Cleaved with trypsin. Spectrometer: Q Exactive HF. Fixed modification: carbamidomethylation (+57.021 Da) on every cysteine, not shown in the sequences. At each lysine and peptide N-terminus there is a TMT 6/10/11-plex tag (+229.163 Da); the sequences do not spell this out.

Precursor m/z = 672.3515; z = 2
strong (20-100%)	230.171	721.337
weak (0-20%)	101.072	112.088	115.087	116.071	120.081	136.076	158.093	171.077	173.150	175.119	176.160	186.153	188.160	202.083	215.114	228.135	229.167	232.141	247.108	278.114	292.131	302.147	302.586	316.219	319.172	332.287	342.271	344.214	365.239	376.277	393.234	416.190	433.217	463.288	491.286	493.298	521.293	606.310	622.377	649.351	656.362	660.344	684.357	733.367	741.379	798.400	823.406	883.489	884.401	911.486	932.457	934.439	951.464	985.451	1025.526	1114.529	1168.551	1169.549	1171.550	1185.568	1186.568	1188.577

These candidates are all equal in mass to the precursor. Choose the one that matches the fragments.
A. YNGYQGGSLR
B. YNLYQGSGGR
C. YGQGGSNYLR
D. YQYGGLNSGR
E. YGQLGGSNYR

Answer: D

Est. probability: 99%
Annotation: y1 = 175.12 | y2 = 232.14 | y3 = 319.17 | y4 = 433.22 | y7 = 660.34 | y8 = 823.41 | y9 = 951.46 | b1 = 393.23 | b2 = 521.29 | b3 = 684.36 | b4 = 741.38 | b5 = 798.40 | b6 = 911.49 | b7 = 1025.53 | y1-17 = 158.09 | y2-17 = 215.11 | y3-17 = 302.15 | y4-17 = 416.19 | y9-17 = 934.44 | a1 = 365.24 | a2 = 493.30 | a3 = 656.36 | a6 = 883.49 | int GGL = 228.14 | int YGG = 278.11 | imm Q = 101.07 | imm R-17 = 112.09 | imm Y = 136.08 | intact tag = 230.17